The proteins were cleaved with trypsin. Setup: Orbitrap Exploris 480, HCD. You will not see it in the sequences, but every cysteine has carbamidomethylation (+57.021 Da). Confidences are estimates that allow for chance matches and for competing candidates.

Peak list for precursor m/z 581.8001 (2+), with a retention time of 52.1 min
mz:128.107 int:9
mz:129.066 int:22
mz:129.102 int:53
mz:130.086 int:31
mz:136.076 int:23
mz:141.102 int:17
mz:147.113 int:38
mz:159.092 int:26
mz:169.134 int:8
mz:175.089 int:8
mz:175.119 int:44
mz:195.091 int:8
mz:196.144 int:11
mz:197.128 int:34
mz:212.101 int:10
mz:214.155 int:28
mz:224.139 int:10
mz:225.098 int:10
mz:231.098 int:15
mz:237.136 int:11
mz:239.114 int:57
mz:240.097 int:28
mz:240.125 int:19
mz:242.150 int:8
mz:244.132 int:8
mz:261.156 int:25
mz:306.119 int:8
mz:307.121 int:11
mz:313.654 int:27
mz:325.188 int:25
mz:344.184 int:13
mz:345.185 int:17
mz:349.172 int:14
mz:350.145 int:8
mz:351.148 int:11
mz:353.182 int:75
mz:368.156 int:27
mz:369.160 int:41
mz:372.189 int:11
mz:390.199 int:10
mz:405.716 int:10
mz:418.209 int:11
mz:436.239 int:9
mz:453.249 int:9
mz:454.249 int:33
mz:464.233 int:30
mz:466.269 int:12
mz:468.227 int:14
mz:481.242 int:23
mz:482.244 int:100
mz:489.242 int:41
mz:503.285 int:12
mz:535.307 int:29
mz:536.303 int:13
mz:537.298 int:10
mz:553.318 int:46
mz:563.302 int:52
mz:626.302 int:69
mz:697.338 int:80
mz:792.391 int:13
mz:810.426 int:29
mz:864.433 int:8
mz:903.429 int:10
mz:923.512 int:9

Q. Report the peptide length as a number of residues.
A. It contains 10 residues.

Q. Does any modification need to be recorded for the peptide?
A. Yes - cyclisation to pyroglutamate on the N-terminus.

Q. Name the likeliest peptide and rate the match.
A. (pyro)-QQLLAHANER
Chance of being right: 99%
Close rivals: none in contention

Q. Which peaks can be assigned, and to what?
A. y1 (175.119) | a2 (212.101) | b2 (240.097) | y5^2+ (313.654) | a3 (325.188) | y6^2+ (349.172) | b3 (353.182) | y7^2+ (405.716) | y3 (418.209) | y8-H2O^2+ (453.249) | b4 (466.269) | y4 (489.242) | b5 (537.298) | y5 (626.302) | y6 (697.338) | y7 (810.426) | y8 (923.512)

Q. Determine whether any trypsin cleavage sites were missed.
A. No, none.

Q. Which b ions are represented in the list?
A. b2, b3, b4 and b5.

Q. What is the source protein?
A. K Homology domain-containing protein (A0A8R2QUL6), residues 708 to 717.

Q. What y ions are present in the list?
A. y1, y3, y4, y5, y6, y7 and y8.